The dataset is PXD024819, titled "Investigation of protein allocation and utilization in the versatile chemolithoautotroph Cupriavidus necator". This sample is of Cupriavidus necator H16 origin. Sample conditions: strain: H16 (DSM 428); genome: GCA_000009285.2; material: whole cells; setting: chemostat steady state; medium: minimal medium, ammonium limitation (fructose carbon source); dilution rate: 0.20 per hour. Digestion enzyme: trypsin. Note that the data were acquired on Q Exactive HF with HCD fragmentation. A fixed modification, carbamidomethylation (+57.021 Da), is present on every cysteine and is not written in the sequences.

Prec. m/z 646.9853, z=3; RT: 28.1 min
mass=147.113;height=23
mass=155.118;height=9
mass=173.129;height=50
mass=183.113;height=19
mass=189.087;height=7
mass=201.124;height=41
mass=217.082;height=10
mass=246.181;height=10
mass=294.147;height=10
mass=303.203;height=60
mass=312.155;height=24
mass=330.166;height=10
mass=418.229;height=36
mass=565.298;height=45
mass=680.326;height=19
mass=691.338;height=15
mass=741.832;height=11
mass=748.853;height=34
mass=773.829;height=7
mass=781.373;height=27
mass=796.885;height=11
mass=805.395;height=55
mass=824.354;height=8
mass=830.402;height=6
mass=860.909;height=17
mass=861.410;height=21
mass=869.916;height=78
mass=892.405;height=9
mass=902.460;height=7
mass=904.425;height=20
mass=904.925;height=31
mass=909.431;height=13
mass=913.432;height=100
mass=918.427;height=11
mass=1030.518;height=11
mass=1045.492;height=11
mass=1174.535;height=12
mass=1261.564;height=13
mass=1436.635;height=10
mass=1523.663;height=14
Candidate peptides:
1) LSEIDRTSQQTDFN[+0.9840]GVK [0.99]
Molecular formula: C81H131N23O32 | Theoretical neutral mass: 1937.9330 Da | Precursor mass error: +0.5 ppm | Cleavages seen: 14 of 16 | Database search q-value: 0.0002 | Protein: Flagellin (fliC, Q0JYN2) | Stretches of unproven order: R6-S8
Annotation:
147.11 y1
246.18 y2
303.20 y3
418.23 y4
565.30 y5
680.33 y6
781.37 y7
909.43 y8
691.34 y12^2+
748.85 y13^2+
805.40 y14^2+
869.92 y15^2+
913.43 y16^2+
201.12 b2
330.17 b3
902.46 b8
1030.52 b9
892.41 y8-17
796.89 y14-17^2+
860.91 y15-18^2+
861.41 y15-17^2+
904.43 y16-18^2+
904.93 y16-17^2+
183.11 b2-18
312.16 b3-18
173.13 a2
189.09 internal TS
217.08 internal SE